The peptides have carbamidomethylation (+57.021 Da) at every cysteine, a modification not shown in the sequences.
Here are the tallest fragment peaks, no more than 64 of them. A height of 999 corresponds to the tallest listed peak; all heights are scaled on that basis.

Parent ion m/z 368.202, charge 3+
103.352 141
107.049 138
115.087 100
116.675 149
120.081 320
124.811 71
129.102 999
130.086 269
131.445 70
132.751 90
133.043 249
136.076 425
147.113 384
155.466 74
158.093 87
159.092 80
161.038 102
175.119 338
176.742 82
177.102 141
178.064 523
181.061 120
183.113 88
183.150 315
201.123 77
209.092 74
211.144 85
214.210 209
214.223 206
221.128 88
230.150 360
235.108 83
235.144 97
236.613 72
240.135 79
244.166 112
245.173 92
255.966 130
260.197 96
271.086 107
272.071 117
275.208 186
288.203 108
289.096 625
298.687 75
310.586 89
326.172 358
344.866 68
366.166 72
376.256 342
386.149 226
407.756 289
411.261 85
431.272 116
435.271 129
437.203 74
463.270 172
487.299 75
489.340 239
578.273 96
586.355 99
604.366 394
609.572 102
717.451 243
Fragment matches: {"129.102": "y1-H2O", "130.086": "y1-NH3", "133.043": "a1", "147.113": "y1", "245.173": "y4^2", "271.086": "b2-H2O", "272.071": "b2-NH3", "275.208": "y2", "289.096": "b2", "326.172": "int PLD", "376.256": "y3", "386.149": "b3", "407.756": "y7^2", "463.270": "y8-NH3^2", "489.340": "y4", "586.355": "y5-H2O", "604.366": "y5", "717.451": "y6"}
First choice: CQPLDITKK
Confidence: 0.99
Runners-up: none
Modifications: only the fixed ones
Calculated mass: 1101.5852 Da
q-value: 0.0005
Source protein: MAM and LDL-receptor class A domain-containing protein 1 (MALRD1, A0A2B4S394)
Precursor neutral mass: 1101.584 Da
Stretches of unproven order: C1-Q2

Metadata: Sample species: Stylophora pistillata. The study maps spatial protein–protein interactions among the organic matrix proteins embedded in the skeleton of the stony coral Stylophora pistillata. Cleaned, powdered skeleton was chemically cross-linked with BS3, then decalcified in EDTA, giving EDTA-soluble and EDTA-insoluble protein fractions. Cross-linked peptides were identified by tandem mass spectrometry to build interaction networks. Recorded for this sample: material: skeleton (cleaned skeletal powder); treatment: BS3 cross-linking; extract: EDTA-soluble skeletal organic matrix. Proteolysis: trypsin. Acquisition instrument: Q Exactive HF.